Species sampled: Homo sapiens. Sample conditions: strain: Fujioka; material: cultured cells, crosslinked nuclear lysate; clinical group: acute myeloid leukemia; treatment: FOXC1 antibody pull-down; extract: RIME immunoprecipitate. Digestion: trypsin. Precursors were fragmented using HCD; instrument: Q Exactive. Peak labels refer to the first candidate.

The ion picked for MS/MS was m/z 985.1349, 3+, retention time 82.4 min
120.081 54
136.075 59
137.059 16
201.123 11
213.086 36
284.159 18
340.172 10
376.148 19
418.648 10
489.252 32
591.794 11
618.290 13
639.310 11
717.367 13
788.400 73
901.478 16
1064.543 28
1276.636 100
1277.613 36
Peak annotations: none made
Peptide: unidentified